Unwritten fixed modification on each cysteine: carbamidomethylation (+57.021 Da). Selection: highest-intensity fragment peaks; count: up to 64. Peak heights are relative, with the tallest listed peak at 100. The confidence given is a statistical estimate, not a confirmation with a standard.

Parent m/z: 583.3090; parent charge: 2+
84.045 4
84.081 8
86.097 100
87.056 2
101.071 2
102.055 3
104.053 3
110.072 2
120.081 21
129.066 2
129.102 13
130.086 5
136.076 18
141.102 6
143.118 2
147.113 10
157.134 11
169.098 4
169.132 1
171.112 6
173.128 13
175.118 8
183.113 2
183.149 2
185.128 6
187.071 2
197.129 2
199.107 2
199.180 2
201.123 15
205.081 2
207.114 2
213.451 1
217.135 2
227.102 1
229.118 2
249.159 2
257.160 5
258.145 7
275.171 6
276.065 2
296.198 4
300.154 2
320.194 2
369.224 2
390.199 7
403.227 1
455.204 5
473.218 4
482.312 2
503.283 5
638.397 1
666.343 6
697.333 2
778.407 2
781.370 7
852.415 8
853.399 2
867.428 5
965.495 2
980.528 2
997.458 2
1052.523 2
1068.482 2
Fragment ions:
86.097: L/I immonium
136.076: Y immonium
201.123: b2
129.102: y1-H2O
173.128: a2
157.134: internal-LA-CO
147.113: y1
84.081: K-NH3 immonium
852.415: y7
781.370: y6
258.145: y2-NH3
390.199: y3
666.343: y5
185.128: internal-LA
275.171: y2
257.160: y2-H2O
503.283: y4
130.086: y1-NH3
296.198: b3-H2O
84.045: Q-NH3 immonium
1052.523: y9
187.071: internal-AD
300.154: internal-LAD
101.071: Q immonium
183.113: b2-H2O
229.118: internal-LD
965.495: y8
Rank 1: LSLADYLDQK
Estimated probability: 0.99
Runners-up: none
Modifications: none
Molecular formula: C52H84N12O18
Theoretical neutral mass: 1164.6027 Da
Precursor mass error: +0.7 ppm
Intensity explained: 70%
Bond coverage: 9 of 9
Order taken from the database: none

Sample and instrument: Recorded for this sample: organism: human gut metagenome; material: feces. For digestion, trypsin was used. Instrument for these spectra: Q Exactive HF.